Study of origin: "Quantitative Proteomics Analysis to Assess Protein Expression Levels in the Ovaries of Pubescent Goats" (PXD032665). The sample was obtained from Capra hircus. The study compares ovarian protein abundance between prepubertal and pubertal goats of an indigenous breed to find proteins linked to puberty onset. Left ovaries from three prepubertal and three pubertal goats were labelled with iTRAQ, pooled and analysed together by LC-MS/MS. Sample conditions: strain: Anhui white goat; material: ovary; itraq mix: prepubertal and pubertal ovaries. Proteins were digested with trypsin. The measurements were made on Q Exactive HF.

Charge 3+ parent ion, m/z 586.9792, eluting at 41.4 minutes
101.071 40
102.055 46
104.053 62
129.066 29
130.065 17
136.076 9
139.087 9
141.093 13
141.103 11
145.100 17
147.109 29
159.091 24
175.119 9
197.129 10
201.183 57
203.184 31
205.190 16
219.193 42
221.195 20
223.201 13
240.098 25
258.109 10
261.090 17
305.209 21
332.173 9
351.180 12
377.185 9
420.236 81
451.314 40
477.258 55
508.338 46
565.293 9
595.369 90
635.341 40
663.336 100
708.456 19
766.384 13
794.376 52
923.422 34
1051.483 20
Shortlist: {"(itraq8)-N(deam)GWMEQISGK(itraq8)": "99%"}
Chemical formula: C63[13C]14H123N19[15N]2O23S | Calculated mass: 1757.9232 Da | Cleavages seen: 9 of 9 | Precursor neutral mass: 1757.916 Da | Order not fixed by the main ion series: none
Matched peaks: 451.314 -> y1, 508.338 -> y2, 595.369 -> y3, 708.456 -> y4, 420.236 -> b1, 477.258 -> b2, 663.336 -> b3, 794.376 -> b4, 923.422 -> b5, 1051.483 -> b6, 635.341 -> a3, 766.384 -> a4, 240.098 -> internal EQ-18, 258.109 -> internal EQ, 261.090 -> internal ME, 101.071 -> Imm-Q, 102.055 -> Imm-E, 104.053 -> Imm-M, 159.091 -> Imm-W, 305.209 -> tag ion